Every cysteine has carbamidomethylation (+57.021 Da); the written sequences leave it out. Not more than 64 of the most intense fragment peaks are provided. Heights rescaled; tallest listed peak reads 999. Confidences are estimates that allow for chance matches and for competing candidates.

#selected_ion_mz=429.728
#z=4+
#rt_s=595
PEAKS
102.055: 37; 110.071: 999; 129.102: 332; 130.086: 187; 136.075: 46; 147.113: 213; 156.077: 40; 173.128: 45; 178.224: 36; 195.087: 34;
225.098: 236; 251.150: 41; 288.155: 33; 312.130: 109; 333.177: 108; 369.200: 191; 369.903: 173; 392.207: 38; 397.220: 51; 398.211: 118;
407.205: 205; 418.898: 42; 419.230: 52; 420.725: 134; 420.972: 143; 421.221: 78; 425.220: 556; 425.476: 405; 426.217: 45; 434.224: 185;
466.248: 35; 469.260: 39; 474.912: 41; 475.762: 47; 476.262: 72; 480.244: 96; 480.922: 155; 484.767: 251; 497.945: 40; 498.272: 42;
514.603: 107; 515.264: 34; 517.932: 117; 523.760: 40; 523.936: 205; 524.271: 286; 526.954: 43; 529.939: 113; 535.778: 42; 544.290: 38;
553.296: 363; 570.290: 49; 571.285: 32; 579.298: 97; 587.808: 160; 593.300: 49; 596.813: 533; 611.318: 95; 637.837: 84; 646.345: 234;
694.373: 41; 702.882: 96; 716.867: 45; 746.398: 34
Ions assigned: 110.071 (imm H), 425.220 (b4), 596.813 (y10++), 425.476 (p-NH3++++), 553.296 (y9++), 129.102 (y1-H2O), 524.271 (b14+++ 13C), 484.767 (y8++), 225.098 (SH internal), 646.345 (y11++), 147.113 (y1), 523.936 (b14+++), 407.205 (b4-H2O), 369.200 (y9+++), 130.086 (y1-NH3), 434.224 (y4), 587.808 (y10-H2O++), 480.922 (b13+++), 398.211 (y10+++), 312.130 (b3), 333.177 (y3), 702.882 (y12++), 611.318 (b6), 637.837 (y11-NH3++), 397.220 (a4), 593.300 (b6-H2O), 475.762 (y8-H2O++), 426.217 (b4 13C), 251.150 (HL internal), 694.373 (y12-NH3++), 544.290 (y9-H2O++), 102.055 (imm E), 571.285 (y5)
Best match: SSHLVSHQRIHTGEK - 98%
Mods: none | Formula: C72H118N26O23 | Matched intensity: 77% | Cleavages seen: 10 of 14 | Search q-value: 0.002 | Precursor neutral mass: 1714.883 Da | Peptide ends: one end was not made by the enzyme

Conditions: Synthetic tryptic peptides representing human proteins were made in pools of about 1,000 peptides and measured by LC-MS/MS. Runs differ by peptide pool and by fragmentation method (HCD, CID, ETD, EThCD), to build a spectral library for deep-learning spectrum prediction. The sample: run type: standard; material: synthetic tryptic peptide pool. Spectra from Orbitrap Fusion ETD, fragmentation method HCD. Material: synthetic peptides.